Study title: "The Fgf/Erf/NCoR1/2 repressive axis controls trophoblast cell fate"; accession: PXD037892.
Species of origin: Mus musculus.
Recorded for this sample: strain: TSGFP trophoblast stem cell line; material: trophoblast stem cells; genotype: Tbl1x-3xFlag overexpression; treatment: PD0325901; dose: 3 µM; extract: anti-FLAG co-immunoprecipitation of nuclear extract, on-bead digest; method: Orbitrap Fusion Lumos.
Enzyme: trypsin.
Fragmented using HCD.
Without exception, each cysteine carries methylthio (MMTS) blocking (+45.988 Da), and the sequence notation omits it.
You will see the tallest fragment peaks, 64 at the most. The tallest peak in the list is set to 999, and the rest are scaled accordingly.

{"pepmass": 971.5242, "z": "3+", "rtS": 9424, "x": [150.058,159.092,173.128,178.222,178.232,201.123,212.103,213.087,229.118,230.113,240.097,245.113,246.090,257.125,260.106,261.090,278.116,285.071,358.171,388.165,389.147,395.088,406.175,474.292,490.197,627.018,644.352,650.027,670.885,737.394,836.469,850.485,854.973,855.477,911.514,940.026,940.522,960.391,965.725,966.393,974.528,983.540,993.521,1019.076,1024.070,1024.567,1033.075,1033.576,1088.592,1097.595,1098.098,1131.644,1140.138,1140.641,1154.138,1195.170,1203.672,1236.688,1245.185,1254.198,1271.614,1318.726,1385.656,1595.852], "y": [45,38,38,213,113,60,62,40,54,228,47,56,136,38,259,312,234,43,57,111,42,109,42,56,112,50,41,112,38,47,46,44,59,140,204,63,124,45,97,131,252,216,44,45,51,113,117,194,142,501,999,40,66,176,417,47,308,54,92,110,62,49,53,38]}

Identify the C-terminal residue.
It is methionine (M).

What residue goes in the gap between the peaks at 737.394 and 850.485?
Measured gap 113.091 versus residue mass 113.084: a match to leucine or isoleucine (L/I).

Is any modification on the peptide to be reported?
No reportable modification.

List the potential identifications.
KTQLEHILLRPDTYIGSVELVTQQM (confidence 99%)

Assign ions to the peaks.
150.058 is y1, 173.128 is int. VT-CO, 201.123 is int. VT, 212.103 is int. TQ-H2O, 213.087 is int. PD, 229.118 is int. VE, 230.113 is int. TQ, 257.125 is int. QQ, 260.106 is y2-H2O, 261.090 is y2-NH3, 278.116 is y2, 358.171 is int. TQQ, 388.165 is y3-H2O, 389.147 is y3-NH3, 406.175 is y3, 490.197 is y4-NH3, 737.394 is b6, 850.485 is b7, 854.973 is b14^2, 911.514 is b15^2, 940.026 is b16^2, 940.522 is b16^2 iso1, 974.528 is b17-H2O^2, 983.540 is b17^2, 1024.070 is b18-H2O^2, 1024.567 is b18-NH3^2, 1033.075 is b18^2, 1033.576 is b18^2 iso1, 1088.592 is y19^2, 1097.595 is b19^2, 1098.098 is b19^2 iso1, 1154.138 is b20^2, 1203.672 is b21^2, 1245.185 is b22-H2O^2, 1254.198 is b22^2